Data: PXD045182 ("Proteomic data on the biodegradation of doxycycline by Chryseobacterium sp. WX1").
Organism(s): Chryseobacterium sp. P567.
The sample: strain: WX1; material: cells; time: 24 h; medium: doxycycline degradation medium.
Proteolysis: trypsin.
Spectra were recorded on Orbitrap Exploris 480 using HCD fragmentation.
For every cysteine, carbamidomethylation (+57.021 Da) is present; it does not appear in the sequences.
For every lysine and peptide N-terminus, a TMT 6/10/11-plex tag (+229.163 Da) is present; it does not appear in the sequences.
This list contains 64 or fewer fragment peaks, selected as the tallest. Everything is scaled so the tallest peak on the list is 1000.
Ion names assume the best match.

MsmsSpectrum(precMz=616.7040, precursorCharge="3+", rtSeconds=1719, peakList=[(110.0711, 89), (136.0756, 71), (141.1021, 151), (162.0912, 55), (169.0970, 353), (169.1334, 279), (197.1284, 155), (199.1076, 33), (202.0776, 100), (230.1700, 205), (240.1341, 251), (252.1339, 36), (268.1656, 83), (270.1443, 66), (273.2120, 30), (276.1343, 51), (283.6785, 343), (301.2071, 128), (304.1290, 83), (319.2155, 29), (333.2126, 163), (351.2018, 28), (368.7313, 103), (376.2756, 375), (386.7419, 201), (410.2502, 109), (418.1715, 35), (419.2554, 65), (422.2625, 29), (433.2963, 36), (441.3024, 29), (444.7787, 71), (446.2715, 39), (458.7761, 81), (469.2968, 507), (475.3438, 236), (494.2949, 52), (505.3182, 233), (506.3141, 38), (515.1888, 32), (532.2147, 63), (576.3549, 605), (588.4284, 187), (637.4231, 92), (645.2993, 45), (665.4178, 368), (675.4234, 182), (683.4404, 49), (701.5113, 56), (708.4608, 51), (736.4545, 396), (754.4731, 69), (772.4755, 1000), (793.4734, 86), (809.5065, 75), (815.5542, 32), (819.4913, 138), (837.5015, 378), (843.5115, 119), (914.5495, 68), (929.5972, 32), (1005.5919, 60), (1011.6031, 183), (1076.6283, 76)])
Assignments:
141.1021: internal PA-CO
169.0970: internal PA
169.1334: internal PV-CO
197.1284: internal PV
199.1076: internal TP
230.1700: intact tag
240.1341: internal PAA
252.1339: internal ATP-H2O
268.1656: internal APV
270.1443: internal ATP
273.2120: a1
301.2071: b1
376.2756: y1
386.7419: y5²⁺
422.2625: y6²⁺
441.3024: a3
469.2968: b3
505.3182: y2
576.3549: y3
637.4231: a5
665.4178: b5
675.4234: y4
708.4608: a6
736.4545: b6
772.4755: y5
809.5065: a7
819.4913: b7-H2O
837.5015: b7
843.5115: y6
914.5495: y7
1005.5919: b9
1011.6031: y8
1076.6283: b10
Top hit: APAPVATPAAPVAEK - likely, 65%; or APAPVATPAAVPAEK - long shot, 10%